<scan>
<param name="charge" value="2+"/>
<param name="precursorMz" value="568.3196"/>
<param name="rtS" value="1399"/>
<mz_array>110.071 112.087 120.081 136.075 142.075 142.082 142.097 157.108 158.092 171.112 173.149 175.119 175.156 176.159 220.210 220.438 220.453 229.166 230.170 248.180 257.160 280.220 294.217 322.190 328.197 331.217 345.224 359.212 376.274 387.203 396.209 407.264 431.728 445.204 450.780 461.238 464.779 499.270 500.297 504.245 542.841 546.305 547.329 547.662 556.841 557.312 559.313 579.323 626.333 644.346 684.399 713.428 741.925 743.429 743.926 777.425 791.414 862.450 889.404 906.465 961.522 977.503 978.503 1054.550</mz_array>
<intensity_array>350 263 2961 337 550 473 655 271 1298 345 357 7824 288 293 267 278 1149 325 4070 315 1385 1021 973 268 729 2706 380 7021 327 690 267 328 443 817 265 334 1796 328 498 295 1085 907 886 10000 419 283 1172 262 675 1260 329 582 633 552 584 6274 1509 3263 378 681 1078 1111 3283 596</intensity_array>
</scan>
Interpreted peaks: 175.119 y1 +R, 345.224 y3 +AV, 579.323 y5 +SF, 777.425 y7 +PT, 359.212 b1 +[TMT6plex]-E, 557.312 b3 +PT, 644.346 b4 +S, 791.414 b5 +F, 862.450 b6 +A, 961.522 b7 +V, 157.108 y1-H2O, 158.092 y1-NH3, 257.160 y2-NH3, 328.197 y3-NH3, 626.333 b4-H2O, 331.217 a1, 559.313 p-H2O²⁺, 171.112 internal-AV, 504.245 internal-PTSFA, 112.087 imm. R-NH3, 120.081 imm. F, 230.170 whole tag
Leading candidate: [TMT6plex]-EPTSFAVR (confidence 0.99)
Modifications: a TMT 6/10/11-plex tag on the N-terminus
Elemental formula: C48[13C]4H83N12[15N]O15
Calculated monoisotopic mass: 1134.6236 Da
Error: +0.9 ppm
Share of listed intensity explained: 56%
Backbone bonds with an ion: 6 of 7
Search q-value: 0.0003
Source protein: Amino acid ABC transporter substrate-binding protein (DQK91_17565, A0A6P1ZCS0)
Order not shown by the fragments: P2-T3

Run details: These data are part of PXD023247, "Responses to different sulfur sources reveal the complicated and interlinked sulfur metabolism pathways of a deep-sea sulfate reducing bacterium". The origin of the sample is Oceanidesulfovibrio marinus. A sulfate-reducing bacterium isolated from deep-sea cold seep sediment was grown in sulfate-reducing medium with different added sulfur sources (sulfate, thiosulfate, sulfite, sulfide) or incubated in situ at a cold seep versus the laboratory, and its proteome was compared by TMT-labelled quantitative proteomics. The runs are high-pH reverse-phase fractions of a pooled TMT-labelled peptide mixture. Experimental condition: run type: fraction series; strain: CS1; material: cells. Enzymatic digestion was performed using trypsin. Run on Q Exactive Plus, fragmented with HCD.